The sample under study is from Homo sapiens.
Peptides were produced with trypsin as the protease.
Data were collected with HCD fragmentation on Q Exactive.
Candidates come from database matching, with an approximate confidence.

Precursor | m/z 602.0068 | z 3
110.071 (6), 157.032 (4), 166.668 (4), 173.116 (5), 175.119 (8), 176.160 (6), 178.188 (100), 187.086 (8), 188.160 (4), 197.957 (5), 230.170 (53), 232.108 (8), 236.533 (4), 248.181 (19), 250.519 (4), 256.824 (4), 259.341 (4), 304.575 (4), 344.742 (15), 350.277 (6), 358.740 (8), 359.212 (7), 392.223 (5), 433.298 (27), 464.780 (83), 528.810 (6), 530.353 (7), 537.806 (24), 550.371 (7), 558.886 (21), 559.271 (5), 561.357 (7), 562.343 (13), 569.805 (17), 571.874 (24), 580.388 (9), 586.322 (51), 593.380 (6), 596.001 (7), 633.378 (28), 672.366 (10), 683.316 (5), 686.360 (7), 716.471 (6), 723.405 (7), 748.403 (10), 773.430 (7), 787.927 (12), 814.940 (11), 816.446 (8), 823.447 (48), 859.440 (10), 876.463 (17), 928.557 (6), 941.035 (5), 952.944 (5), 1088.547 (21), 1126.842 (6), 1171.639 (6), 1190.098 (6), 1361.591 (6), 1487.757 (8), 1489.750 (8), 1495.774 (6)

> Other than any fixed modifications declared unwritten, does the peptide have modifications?
Yes, modified as follows: a TMT 6/10/11-plex tag on the N-terminus, a TMT 6/10/11-plex tag on K2 and a TMT 6/10/11-plex tag on K10.

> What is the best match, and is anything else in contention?
(+229.16)-EK(+229.16)PDQDAEGK(+229.16)
Assignment confidence: 0.99

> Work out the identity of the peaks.
230.17 whole tag | 358.74 b2^2+ | 359.21 b1 | 433.30 y2 | 464.78 b4^2+ | 528.81 b5^2+ | 562.34 y3 | 586.32 b6^2+ | 596.00 parent-H2O^3+ | 633.38 y4 | 686.36 b8^2+ | 716.47 b2 | 723.41 y9^2+ | 748.40 y5 | 859.44 y6-NH3 | 876.46 y6 | 928.56 b4 | 1088.55 y8 | 1171.64 b6

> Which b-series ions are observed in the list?
b1, b2, b4, b5, b6 and b8.

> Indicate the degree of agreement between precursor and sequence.
A theoretical m/z of 602.0067 puts the error at +0.2 ppm.

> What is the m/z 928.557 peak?
m/z 928.557 corresponds to b4, i.e. the first 4 residues (EKPD), charge 1+.

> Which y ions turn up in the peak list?
y2, y3, y4, y5, y6, y8 and y9.